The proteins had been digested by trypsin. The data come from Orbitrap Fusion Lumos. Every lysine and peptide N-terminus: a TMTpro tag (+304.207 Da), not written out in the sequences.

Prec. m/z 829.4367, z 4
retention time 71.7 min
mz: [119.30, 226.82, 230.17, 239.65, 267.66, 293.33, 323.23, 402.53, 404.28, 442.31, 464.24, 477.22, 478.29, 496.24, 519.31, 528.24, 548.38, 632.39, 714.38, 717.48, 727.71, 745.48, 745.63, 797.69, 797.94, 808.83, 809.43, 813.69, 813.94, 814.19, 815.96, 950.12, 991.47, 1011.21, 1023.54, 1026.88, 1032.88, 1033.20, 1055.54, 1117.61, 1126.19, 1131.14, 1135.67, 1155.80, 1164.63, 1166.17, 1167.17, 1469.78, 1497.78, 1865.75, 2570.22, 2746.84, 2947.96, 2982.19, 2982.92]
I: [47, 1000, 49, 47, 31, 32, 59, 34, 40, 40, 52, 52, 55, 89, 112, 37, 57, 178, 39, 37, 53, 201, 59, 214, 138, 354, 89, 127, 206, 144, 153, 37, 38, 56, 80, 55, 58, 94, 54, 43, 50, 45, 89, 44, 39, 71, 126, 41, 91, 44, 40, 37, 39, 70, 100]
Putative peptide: VDILVNNAGGGGPKPFDM[Oxidation]PM[Oxidation]ADFRR - strong, 90%
PTMs: oxidation on M18 and oxidation on M20; Chemical formula: C133[13C]14H234N36[15N]4O42S2; Error: -0.6 ppm; Intensity explained: 16%; Bonds covered: 6 of 24; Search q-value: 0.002
Annotation: b4 = 745.48 | b3 = 632.39 | b2 = 519.31 | y8-CH4SO^2 = 496.24 | y3 = 478.29 | y3^2 = 239.65 | b1 = 404.28 | y8-CH4SO = 991.47 | y8^2 = 528.24 | a4 = 717.48